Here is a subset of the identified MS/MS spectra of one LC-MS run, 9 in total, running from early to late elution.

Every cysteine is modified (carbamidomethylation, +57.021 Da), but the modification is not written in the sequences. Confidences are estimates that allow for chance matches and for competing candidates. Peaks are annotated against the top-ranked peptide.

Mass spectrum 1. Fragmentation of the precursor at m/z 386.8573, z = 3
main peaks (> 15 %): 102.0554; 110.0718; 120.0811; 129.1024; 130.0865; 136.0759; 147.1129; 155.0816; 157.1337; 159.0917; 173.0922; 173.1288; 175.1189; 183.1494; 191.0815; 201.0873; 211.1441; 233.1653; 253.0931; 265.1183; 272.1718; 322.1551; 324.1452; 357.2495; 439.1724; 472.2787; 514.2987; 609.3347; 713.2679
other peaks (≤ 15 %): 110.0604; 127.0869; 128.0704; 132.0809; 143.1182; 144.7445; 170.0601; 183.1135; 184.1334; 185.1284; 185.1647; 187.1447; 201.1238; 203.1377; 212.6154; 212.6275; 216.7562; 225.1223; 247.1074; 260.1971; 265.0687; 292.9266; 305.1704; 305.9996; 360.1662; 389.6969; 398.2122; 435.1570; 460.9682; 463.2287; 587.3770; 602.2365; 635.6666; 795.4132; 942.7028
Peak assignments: 147.11 is y1 +K, 260.20 is y2 +I, 357.25 is y3 +P, 472.28 is y4 +D, 609.33 is y5 +H, 305.17 is y5++, 795.41 is y6 +W, 398.21 is y6++, 201.09 is b2 +AE, 129.10 is y1-H2O, 130.09 is y1-NH3, 389.70 is y6-NH3++, 173.09 is a2, 183.15 is internal PI-CO, 211.14 is internal PI, 253.09 is internal HD, 324.15 is internal WH, 439.17 is internal WHD, 463.23 is internal HDPI, 602.24 is internal YWHD, 102.06 is imm(E), 110.07 is imm(H), 136.08 is imm(Y), 159.09 is imm(W)
Putative peptide: AEYWHDPIK
Posterior probability: 0.99
PTMs: none
Bond coverage: 7 of 8
Observed mass: 1157.550 Da

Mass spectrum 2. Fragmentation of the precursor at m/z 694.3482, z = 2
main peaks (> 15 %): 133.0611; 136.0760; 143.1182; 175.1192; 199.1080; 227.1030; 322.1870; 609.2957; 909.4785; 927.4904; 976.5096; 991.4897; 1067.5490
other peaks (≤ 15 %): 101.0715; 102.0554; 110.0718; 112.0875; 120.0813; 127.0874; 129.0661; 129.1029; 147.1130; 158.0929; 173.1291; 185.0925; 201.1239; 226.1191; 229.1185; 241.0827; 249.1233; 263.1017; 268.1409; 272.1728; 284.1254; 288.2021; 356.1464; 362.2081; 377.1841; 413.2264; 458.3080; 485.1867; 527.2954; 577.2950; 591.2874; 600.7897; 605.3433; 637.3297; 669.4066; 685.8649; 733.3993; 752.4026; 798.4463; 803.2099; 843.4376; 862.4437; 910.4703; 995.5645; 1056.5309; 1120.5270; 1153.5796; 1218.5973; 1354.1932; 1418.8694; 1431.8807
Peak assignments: 175.12 is y1 +R, 288.20 is y2 +L, 458.31 is y4 +GL, 605.34 is y5 +M(+15.99), 733.40 is y6 +Q, 862.44 is y7 +E, 991.49 is y8 +E, 1120.53 is y9 +E, 609.30 is y10++ +P, 158.09 is y1-NH3, 669.41 is y6-CH4SO, 798.45 is y7-CH4SO, 927.49 is y8-CH4SO, 1056.53 is y9-CH4SO, 1153.58 is y10-CH4SO, 577.30 is y10-CH4SO++, 143.12 is a2, 356.15 is internal PEE, 485.19 is internal PEEE, 101.07 is imm(Q), 102.06 is imm(E), 112.09 is imm(R-NH3)
Putative peptide: GIPEEEQM(+15.99)GLLR
Posterior probability: 0.99
PTMs: oxidation on M8
Bond coverage: 9 of 11
Observed mass: 1386.682 Da

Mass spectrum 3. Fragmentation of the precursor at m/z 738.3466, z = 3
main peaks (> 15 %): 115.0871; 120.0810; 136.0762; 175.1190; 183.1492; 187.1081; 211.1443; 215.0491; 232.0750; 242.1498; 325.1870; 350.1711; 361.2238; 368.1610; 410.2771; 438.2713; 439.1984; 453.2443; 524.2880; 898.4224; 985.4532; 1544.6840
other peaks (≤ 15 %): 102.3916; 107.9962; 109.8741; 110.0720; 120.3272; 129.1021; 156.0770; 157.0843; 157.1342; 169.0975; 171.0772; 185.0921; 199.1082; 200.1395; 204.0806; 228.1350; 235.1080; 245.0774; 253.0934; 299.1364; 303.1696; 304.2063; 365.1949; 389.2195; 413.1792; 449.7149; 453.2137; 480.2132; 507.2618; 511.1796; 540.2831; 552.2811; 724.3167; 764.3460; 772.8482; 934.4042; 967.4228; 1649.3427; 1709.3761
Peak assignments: 175.12 is y1 +R, 540.28 is y4 +HLD, 898.42 is y7 +PTC, 449.71 is y7++, 985.45 is y8 +S, 724.32 is y12++, 1544.68 is y13 +P, 772.85 is y13++, 232.08 is b2 +AC, 967.42 is y8-H2O, 764.35 is y13-NH3++, 204.08 is a2, 299.14 is internal PSN, 325.19 is internal PLN, 413.18 is internal PSNN, 438.27 is internal PLNI, 110.07 is imm(H), 120.08 is imm(F)
Putative peptide: ACPLNIPSNNFSPTCHLDR
Posterior probability: 0.90
PTMs: only the fixed ones
Bond coverage: 7 of 18
Observed mass: 2212.018 Da

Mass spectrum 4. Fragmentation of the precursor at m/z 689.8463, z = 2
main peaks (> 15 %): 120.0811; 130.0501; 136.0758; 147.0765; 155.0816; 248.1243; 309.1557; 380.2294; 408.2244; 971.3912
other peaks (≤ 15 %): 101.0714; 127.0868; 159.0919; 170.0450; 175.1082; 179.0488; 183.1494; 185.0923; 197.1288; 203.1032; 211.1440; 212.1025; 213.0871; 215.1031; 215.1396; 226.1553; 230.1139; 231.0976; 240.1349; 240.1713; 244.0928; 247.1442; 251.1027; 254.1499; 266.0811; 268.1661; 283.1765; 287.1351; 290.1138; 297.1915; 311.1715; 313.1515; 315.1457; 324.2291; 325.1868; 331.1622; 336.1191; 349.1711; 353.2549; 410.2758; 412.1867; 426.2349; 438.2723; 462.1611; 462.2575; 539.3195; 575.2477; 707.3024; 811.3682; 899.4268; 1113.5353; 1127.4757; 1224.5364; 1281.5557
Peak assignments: 147.08 is y1 +Q, 248.12 is y2 +T, 349.17 is y3 +T, 462.26 is y4 +I, 707.30 is b8, 130.05 is y1-NH3, 230.11 is y2-H2O, 231.10 is y2-NH3, 331.16 is y3-H2O, 290.11 is b3-H2O, 462.16 is b5-H2O, 575.25 is b6-H2O, 899.43 is b10-H2O, 127.09 is internal GP-CO, 155.08 is internal GP, 175.11 is internal TT-CO, 183.15 is internal PI-CO, 185.09 is internal TT-H2O, 197.13 is internal IT-H2O, 203.10 is internal TT, 211.14 is internal PI, 212.10 is internal GGP, 215.14 is internal IT, 251.10 is internal SY, 268.17 is internal GPI, 324.23 is internal PII, 325.19 is internal LGGP, 336.12 is internal YGD, 101.07 is imm(Q), 136.08 is imm(Y)
Putative peptide: GSYGDLGGPIITTQ
Posterior probability: 0.90
PTMs: none
Bond coverage: 5 of 13
Observed mass: 1377.678 Da

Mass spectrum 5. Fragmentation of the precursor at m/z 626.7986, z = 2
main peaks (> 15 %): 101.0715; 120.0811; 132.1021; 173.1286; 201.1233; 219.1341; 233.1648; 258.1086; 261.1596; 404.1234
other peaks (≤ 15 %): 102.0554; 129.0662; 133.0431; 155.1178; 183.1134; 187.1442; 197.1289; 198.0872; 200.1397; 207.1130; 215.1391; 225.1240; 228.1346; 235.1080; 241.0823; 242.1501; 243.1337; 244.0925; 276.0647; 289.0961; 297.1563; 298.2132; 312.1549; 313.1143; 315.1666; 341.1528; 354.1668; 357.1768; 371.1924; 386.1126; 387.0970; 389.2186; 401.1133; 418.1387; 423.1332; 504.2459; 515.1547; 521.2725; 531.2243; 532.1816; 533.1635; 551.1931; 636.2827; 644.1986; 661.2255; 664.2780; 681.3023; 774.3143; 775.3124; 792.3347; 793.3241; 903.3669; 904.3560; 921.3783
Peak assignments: 132.10 is y1 +L, 219.13 is y2 +S, 261.16 is b2 +FL, 389.22 is b3 +Q, 504.25 is b4 +D, 664.28 is b5 +C, 792.33 is b6 +Q, 921.38 is b7 +E, 201.12 is y2-H2O, 775.31 is b6-NH3, 903.37 is b7-H2O, 904.36 is b7-NH3, 233.16 is a2, 636.28 is a5, 215.14 is internal EL-CO, 225.12 is internal EL-H2O, 242.15 is internal LQ, 243.13 is internal EL, 244.09 is internal QD, 258.11 is internal QE, 276.06 is internal DC, 289.10 is internal CQ, 357.18 is internal LQD, 371.19 is internal QEL, 404.12 is internal QDC, 418.14 is internal CQE, 531.22 is internal CQEL, 532.18 is internal QDCQ, 533.16 is internal DCQE, 101.07 is imm(Q), 102.06 is imm(E), 120.08 is imm(F), 133.04 is imm(C(cam))
Putative peptide: FLQDCQELSL
Posterior probability: 0.99
PTMs: only the fixed ones
Bond coverage: 8 of 9
Observed mass: 1251.583 Da

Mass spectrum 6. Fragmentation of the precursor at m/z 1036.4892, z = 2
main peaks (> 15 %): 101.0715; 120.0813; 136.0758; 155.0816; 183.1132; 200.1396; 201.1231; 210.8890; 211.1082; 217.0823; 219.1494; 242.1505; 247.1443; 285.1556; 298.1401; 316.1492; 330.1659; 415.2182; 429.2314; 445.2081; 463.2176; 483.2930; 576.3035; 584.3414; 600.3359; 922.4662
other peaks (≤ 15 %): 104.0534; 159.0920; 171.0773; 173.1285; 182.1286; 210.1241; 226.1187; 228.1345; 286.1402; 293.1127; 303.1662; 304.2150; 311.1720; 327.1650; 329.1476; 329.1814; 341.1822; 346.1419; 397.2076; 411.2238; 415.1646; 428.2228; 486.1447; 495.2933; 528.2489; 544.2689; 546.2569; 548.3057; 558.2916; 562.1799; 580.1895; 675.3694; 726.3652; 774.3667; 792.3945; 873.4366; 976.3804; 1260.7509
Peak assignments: 303.17 is y3 +QVG, 247.14 is b2 +FV, 463.22 is b4 +SE, 576.30 is b5 +I, 675.37 is b6 +V, 285.16 is y3-H2O, 286.14 is y3-NH3, 445.21 is b4-H2O, 558.29 is b5-H2O, 873.44 is b8-H2O, 219.15 is a2, 548.31 is a5, 298.14 is internal VSE-H2O, 311.17 is internal SIQ-H2O, 316.15 is internal VSE, 329.18 is internal SIQ, 330.17 is internal SEI, 415.22 is internal VDTV, 429.23 is internal VSEI, 101.07 is imm(Q), 120.08 is imm(F), 136.08 is imm(Y)
Putative peptide: FVSEIVDTVYEDGDSIQVG
Posterior probability: 0.90
PTMs: none
Bond coverage: 5 of 18
Observed mass: 2070.964 Da

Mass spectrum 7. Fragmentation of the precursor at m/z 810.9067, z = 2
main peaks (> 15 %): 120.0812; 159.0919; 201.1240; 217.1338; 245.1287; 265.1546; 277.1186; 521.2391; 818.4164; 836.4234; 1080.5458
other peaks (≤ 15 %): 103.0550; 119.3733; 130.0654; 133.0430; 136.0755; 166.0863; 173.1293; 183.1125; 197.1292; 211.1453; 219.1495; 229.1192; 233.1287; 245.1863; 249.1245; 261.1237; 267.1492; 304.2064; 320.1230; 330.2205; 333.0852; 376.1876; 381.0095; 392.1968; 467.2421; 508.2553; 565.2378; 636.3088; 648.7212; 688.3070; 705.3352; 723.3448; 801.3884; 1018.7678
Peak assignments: 166.09 is y1 +F, 265.15 is y2 +V, 508.26 is b4, 636.31 is b6 +GA, 723.34 is b7 +S, 836.42 is b8 +L, 467.24 is b9++ +P, 1080.55 is b10 +F, 376.19 is y3-H2O, 705.34 is b7-H2O, 818.42 is b8-H2O, 173.13 is internal SL-CO, 183.11 is internal SL-H2O, 201.12 is internal SL, 211.15 is internal LP, 217.13 is internal PF-CO, 229.12 is internal EV, 245.13 is internal PF, 249.12 is internal FE-CO, 277.12 is internal FE, 392.20 is internal PFF, 521.24 is internal PFFE, 120.08 is imm(F)
Putative peptide: QIHEGASLPFFEVF
Posterior probability: 0.99
PTMs: none
Bond coverage: 8 of 13
Observed mass: 1619.799 Da

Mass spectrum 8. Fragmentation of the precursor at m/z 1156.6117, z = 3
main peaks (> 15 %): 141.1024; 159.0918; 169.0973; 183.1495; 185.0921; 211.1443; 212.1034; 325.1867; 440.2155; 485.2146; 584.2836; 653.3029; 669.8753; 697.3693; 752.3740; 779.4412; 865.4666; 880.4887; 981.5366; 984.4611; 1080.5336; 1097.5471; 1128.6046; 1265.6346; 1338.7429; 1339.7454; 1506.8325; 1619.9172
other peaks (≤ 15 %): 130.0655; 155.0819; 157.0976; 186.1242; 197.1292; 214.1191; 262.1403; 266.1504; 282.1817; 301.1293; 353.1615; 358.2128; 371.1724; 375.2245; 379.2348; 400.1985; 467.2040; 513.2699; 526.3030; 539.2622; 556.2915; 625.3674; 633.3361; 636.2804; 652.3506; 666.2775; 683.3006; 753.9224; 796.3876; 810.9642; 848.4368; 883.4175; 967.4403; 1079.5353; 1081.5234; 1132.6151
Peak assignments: 262.14 is y2 +DK, 375.22 is y3 +L, 625.37 is y5 +HL, 779.44 is y7 +PG, 880.49 is y8 +T, 981.54 is y9 +T, 1128.60 is y10 +F, 1338.74 is y12 +PL, 669.88 is y12++, 1506.83 is y14 +PA, 753.92 is y14++, 1619.92 is y15 +L, 513.27 is b5, 984.46 is b9, 1097.55 is b10 +L, 1265.63 is b12 +PA, 556.29 is y10-NH3++, 197.13 is b2-H2O, 967.44 is b9-NH3, 1079.54 is b10-H2O, 141.10 is internal PA-CO, 155.08 is internal PG, 157.10 is internal SP-CO, 169.10 is internal PA, 183.15 is internal LP-CO, 185.09 is internal SP, 186.12 is internal NV-CO, 211.14 is internal LP, 212.10 is internal PN, 214.12 is internal NV, 266.15 is internal PAP, 282.18 is internal LPA, 301.13 is internal WN, 325.19 is internal PNL, 353.16 is internal PSW-H2O, 358.21 is internal PLF, 371.17 is internal PSW, 379.23 is internal LPAP, 400.20 is internal WNV, 440.22 is internal PNLD, 485.21 is internal PSWN, 526.30 is internal PAPLF, 539.26 is internal PAPSW, 584.28 is internal PSWNV, 633.34 is internal PGHLLD, 653.30 is internal PAPSWN, 683.30 is internal PNLDNE, 697.37 is internal PSWNVL, 159.09 is imm(W), 1339.75 is y12 13C
Putative peptide: LTSPNLDNELPAPSWNVLPAPLFTTPGHLLDK
Posterior probability: 0.90
PTMs: none
Bond coverage: 14 of 31
Observed mass: 3466.813 Da

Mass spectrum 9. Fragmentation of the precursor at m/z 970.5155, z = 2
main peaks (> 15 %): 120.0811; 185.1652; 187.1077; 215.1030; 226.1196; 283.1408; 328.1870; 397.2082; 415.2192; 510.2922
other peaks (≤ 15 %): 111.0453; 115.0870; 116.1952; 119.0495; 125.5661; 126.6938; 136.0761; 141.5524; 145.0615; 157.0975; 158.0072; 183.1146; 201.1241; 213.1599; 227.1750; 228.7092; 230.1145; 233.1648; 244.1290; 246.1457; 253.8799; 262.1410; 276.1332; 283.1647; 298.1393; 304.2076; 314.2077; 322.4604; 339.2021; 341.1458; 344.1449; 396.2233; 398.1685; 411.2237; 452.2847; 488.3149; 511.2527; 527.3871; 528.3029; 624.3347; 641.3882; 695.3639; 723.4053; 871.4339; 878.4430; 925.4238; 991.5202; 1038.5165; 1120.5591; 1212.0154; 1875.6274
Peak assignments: 262.14 is y3 +VGS, 215.10 is b2 +DV, 328.19 is b3 +L, 415.22 is b4 +S, 528.30 is b5 +I, 641.39 is b6 +I, 871.43 is b8 +DD, 145.06 is y2-H2O, 244.13 is y3-H2O, 397.21 is b4-H2O, 510.29 is b5-H2O, 187.11 is a2, 157.10 is internal VG, 183.11 is internal LS-H2O, 185.17 is internal VL-CO, 201.12 is internal LS, 213.16 is internal VL, 226.12 is internal PQ, 227.18 is internal II, 283.14 is internal GPQ, 314.21 is internal LSI, 339.20 is internal PQI, 341.15 is internal ADGP, 344.14 is internal IDD, 396.22 is internal GPQI, 398.17 is internal DGPQ, 452.28 is internal PQIL
Putative peptide: DVLSIIDDLADGPQILVGS
Posterior probability: 0.90
PTMs: none
Bond coverage: 7 of 18
Observed mass: 1939.016 Da

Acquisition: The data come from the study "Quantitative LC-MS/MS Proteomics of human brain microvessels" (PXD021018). Taxon: Homo sapiens. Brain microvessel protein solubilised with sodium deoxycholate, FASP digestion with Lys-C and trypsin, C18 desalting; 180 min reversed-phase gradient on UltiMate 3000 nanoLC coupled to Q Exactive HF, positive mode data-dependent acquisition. Recorded for this sample: material: brain microvessels; extract: tryptic peptides (FASP). The proteins were cleaved with trypsin. Mass spectrometer Q Exactive HF, fragmentation HCD.